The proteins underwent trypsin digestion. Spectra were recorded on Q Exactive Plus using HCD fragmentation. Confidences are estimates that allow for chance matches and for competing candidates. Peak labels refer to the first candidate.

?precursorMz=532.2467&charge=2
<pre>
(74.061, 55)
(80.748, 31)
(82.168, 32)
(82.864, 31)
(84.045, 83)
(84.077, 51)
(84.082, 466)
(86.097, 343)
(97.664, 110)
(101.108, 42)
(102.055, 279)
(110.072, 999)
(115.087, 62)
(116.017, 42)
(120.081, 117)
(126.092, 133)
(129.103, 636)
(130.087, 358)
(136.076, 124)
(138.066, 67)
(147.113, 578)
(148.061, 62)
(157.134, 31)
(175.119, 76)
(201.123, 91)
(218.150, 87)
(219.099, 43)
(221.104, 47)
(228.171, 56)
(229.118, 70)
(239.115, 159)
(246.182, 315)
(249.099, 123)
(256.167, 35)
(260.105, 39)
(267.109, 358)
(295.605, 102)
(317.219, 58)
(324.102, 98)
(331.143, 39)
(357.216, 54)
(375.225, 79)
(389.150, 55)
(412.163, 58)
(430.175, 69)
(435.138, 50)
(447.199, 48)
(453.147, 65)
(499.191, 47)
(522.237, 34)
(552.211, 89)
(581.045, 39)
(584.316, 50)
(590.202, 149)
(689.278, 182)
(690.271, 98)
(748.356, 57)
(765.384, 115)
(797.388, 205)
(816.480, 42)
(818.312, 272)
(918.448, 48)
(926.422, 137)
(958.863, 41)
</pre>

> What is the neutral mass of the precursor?
With 1.00728 as the proton mass, (m/z − 1.00728) × 2 = 1062.479 Da.

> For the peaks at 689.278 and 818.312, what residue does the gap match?
A residue mass of 129.043, that of glutamate (E), matches the observed gap of 129.034.

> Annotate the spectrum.
84.045 (E-H2O immonium) | 84.082 (K-NH3 immonium) | 101.108 (K immonium) | 102.055 (E immonium) | 110.072 (H immonium) | 129.103 (y1-H2O) | 130.087 (y1-NH3) | 136.076 (Y immonium) | 147.113 (y1) | 201.123 (internal VE-CO) | 228.171 (y2-H2O) | 229.118 (internal VE) | 239.115 (a2) | 246.182 (y2) | 249.099 (b2-H2O) | 260.105 (internal C[+57.0215]V) | 267.109 (b2) | 295.605 (b4 2+) | 324.102 (internal YC[+57.0215]) | 357.216 (y3-H2O) | 375.225 (y3) | 389.150 (internal C[+57.0215]VE) | 412.163 (b3-H2O) | 430.175 (b3) | 453.147 (internal EYC[+57.0215]) | 552.211 (internal EYC[+57.0215]V) | 590.202 (b4) | 689.278 (b5) | 797.388 (y6) | 818.312 (b6) | 926.422 (y7)

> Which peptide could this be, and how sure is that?
HEYC[+57.0215]VEVK
Est. probability: 0.99

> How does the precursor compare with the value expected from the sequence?
The error is -1.5 ppm, given a calculated m/z of 532.2475.

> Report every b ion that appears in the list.
b2, b3, b4, b5 and b6.